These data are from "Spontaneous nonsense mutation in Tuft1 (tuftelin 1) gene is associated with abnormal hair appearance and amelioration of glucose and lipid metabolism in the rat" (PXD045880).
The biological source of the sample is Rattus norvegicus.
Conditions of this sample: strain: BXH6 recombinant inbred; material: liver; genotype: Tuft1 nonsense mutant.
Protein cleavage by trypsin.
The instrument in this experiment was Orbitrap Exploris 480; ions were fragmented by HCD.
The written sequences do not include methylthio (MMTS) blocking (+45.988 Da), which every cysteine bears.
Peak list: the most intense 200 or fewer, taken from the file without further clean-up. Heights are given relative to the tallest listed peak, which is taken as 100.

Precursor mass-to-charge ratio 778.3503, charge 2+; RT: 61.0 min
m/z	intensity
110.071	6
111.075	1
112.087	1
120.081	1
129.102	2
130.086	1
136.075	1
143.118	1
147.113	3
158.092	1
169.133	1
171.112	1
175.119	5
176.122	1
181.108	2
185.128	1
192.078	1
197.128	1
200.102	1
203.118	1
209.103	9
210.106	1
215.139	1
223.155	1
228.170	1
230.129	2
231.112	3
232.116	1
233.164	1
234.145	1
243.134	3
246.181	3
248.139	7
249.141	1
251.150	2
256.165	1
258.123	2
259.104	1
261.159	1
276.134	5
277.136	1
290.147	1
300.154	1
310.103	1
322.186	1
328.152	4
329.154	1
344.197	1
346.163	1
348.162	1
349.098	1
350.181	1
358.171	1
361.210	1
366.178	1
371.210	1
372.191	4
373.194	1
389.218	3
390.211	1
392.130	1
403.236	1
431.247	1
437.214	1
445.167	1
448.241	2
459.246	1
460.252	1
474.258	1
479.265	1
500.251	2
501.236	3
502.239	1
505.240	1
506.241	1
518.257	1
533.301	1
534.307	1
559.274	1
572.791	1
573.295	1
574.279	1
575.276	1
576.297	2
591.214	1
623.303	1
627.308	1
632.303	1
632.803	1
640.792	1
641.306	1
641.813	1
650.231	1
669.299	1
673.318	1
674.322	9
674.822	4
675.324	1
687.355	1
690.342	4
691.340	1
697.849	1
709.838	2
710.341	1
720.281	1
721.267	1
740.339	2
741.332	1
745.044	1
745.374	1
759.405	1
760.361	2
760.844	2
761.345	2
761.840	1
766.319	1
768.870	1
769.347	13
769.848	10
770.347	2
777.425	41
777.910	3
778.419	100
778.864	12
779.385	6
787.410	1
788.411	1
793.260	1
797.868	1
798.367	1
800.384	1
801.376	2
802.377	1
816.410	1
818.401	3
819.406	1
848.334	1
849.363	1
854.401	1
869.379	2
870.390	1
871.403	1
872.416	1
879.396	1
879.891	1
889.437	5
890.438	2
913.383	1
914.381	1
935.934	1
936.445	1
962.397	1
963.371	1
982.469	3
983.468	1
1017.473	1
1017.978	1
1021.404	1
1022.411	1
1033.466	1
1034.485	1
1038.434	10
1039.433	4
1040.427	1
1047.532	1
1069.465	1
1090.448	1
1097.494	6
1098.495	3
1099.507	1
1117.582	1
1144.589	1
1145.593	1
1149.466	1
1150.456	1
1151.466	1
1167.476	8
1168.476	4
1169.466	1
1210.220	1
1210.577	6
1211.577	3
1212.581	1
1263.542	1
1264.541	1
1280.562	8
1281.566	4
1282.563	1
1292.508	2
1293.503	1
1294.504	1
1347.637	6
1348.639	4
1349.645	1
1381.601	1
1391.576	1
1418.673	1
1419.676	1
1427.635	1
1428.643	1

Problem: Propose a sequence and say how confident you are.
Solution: QFLECAQNQSDVK (confidence 0.99)

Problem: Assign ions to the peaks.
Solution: F immonium = 120.081, y1-18 = 129.102, y1-17 = 130.086, y1 = 147.113, AQ internal = 200.102, LE-28 internal = 215.139, y2-18 = 228.170, FL-28 internal = 233.164, LE internal = 243.134, y2 = 246.181, a2 = 248.139, a2 isotope = 249.141, b2-18 = 258.123, b2-17 = 259.104, FL internal = 261.159, b2 = 276.134, b2 isotope = 277.136, CAQ internal = 349.098, y3 = 361.210, b3-18 = 371.210, b3-17 = 372.191, b3-17 isotope = 373.194, b3 = 389.218, LEC internal = 392.130, NQSD internal = 445.167, y4 = 448.241, b4-18 = 500.251, b4-17 = 501.236, b4-17 isotope = 502.239, b4 = 518.257, y5-17 = 559.274, y5 = 576.297, b5-17 = 650.231, y6-17 = 673.318, y6 = 690.342, y6 isotope = 691.340, b6-18 = 720.281, b6-17 = 721.267, precursor-18^2 = 769.347, precursor-18^2 isotope = 769.848, precursor-18^2 2nd isotope = 770.347, y7-18 = 800.384, y7-17 = 801.376, y7-17 isotope = 802.377, y7 = 818.401, y7 isotope = 819.406, y8-17 = 872.416, y8 = 889.437, y8 isotope = 890.438, b8-17 = 963.371, y9-17 = 1021.404, y9-17 isotope = 1022.411, y9 = 1038.434, y9 isotope = 1039.433, b9-18 = 1090.448, y10-18 = 1149.466, y10 = 1167.476, y10 isotope = 1168.476, y11-17 = 1263.542, y11-17 isotope = 1264.541, y11 = 1280.562, y11 isotope = 1281.566, y11 2nd isotope = 1282.563, b11-18 = 1292.508, b11-18 isotope = 1293.503, b11-18 2nd isotope = 1294.504, b12-18 = 1391.576, y12 = 1427.635, y12 isotope = 1428.643

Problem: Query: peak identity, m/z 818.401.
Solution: The peak at m/z 818.401 is the ion y7, which here means the last 7 residues (QNQSDVK), charge 1+.

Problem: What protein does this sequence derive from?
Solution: RCG21454 (Zbed5, A6J0P3), residues 123 to 135; it is shared, with other genes numbering 3.

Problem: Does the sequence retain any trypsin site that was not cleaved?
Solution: Zero missed sites.

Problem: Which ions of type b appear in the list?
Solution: b2, b3 and b4.